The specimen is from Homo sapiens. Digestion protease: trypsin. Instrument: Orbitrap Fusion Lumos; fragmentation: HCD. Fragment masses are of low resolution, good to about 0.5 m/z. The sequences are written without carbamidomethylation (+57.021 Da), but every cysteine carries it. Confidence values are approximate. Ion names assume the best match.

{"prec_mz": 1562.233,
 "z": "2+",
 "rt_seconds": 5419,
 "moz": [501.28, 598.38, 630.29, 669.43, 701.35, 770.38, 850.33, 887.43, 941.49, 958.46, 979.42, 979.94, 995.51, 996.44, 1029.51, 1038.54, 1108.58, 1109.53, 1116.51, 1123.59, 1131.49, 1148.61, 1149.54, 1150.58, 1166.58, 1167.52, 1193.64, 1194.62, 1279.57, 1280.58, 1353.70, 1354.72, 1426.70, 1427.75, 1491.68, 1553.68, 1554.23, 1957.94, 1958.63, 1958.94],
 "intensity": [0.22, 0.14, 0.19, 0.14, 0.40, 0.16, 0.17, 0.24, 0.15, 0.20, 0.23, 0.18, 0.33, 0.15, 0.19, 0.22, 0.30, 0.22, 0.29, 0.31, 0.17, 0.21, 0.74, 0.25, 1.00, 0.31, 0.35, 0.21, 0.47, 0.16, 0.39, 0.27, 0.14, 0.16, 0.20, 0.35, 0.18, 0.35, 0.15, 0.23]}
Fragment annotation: 501.28 y3 +YYR; 630.29 y4 +E; 701.35 y5 +A; 887.43 y6 +W; 958.46 y7 +A; 1029.51 y8 +A; 1116.51 y9 +S; 1279.57 y10 +Y; 1491.68 y12 +PD; 1957.94 y17; 979.42 y17²⁺; 598.38 b5; 669.43 b6 +A; 770.38 b7 +T; 941.49 b10 +GGG; 1038.54 b11 +P; 1166.58 b13 +GA; 1148.61 b13-H2O; 1553.68 precursor-H2O²⁺; 1167.52 b13+i; 1280.58 y10+i
Proposed peptide: (carb)-KQAQVATGGGPGAPPGSQPDYSAAWAEYYR (40%) or K(carb)QAQVATGGGPGAPPGSQPDYSAAWAEYYR (25%) or none of these (35%)
Localization is not certain.
Observed mass: 3122.451 Da